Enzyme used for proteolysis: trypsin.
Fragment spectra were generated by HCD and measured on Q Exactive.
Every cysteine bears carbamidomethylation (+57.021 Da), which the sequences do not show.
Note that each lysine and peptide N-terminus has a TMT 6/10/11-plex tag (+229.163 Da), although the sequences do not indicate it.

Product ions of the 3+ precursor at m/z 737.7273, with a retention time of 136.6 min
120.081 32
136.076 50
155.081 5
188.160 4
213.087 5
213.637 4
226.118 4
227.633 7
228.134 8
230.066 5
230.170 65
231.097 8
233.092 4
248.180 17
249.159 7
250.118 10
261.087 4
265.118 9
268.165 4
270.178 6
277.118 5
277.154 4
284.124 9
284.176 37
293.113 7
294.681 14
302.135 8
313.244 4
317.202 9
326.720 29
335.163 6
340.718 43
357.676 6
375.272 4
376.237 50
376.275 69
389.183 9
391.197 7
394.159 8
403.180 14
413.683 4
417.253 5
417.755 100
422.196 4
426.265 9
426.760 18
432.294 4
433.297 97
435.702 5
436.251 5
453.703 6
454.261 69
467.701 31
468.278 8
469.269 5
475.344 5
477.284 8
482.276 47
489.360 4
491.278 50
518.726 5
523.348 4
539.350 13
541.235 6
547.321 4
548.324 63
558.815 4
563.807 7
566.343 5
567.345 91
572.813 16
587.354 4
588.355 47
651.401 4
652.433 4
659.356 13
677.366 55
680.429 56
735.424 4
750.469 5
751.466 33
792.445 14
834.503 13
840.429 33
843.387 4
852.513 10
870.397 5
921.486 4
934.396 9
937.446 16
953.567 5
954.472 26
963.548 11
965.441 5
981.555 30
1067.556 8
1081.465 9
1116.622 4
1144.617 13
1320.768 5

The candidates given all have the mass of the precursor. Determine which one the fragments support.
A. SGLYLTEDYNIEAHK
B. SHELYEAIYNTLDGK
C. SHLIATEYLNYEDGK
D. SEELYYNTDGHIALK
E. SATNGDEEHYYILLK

Answer: C

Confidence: 99%
Marked peaks: 136.076 (immonium Y), 213.087 (TE-H2O internal), 227.633 (b2^2), 228.134 (LN internal), 230.170 (whole tag), 231.097 (TE internal), 249.159 (YL-CO internal), 265.118 (EY-CO internal), 277.154 (YL internal), 284.124 (ATE-H2O internal), 284.176 (b3^2), 293.113 (EY internal), 302.135 (ATE internal), 317.202 (b1), 340.718 (b4^2), 376.237 (b5^2), 376.275 (y1), 391.197 (YLN internal), 394.159 (TEY internal), 417.755 (b6-H2O^2), 426.265 (a2), 426.760 (b6^2), 433.297 (y2), 436.251 (b2-H2O), 454.261 (b2), 482.276 (b7-H2O^2), 491.278 (b7^2), 539.350 (a3), 548.324 (y3), 563.807 (b8-H2O^2), 567.345 (b3), 572.813 (b8^2), 652.433 (a4), 659.356 (y4-H2O), 677.366 (y4), 680.429 (b4), 751.466 (b5), 834.503 (b6-H2O), 840.429 (y5), 852.513 (b6), 937.446 (y6-NH3), 954.472 (y6), 963.548 (b7-H2O), 981.555 (b7), 1067.556 (y7), 1116.622 (a8), 1144.617 (b8)